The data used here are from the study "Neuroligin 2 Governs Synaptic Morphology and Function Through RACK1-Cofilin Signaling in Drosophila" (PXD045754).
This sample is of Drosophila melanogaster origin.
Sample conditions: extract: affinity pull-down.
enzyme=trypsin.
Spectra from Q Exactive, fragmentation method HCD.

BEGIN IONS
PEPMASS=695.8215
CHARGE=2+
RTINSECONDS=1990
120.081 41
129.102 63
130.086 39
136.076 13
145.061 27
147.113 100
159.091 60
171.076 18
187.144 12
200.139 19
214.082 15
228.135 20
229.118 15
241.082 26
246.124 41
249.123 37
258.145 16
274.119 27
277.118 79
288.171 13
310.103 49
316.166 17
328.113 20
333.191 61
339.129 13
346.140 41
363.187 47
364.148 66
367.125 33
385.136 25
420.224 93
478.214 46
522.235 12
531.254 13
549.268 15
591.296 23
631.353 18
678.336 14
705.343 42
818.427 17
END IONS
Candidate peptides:
- [Gln->pyro-Glu]-QESGSTLNIDSEK (prob. 0.99)
Calculated monoisotopic mass: 1389.6260 Da
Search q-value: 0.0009
Source protein: Protein lethal(2)essential for life (l(2)efl, P82147)
Species: Drosophila melanogaster
Residues whose order the peaks leave open: Q1-E2, S5-T6, S11-E12
Assignments:
129.102,y1-H2O
130.086,y1-NH3
147.113,y1
241.082,b2
258.145,y2-H2O
310.103,b3-H2O
328.113,b3
363.187,y3
367.125,b4-H2O
385.136,b4
478.214,y4
591.296,y5
705.343,y6
818.427,y7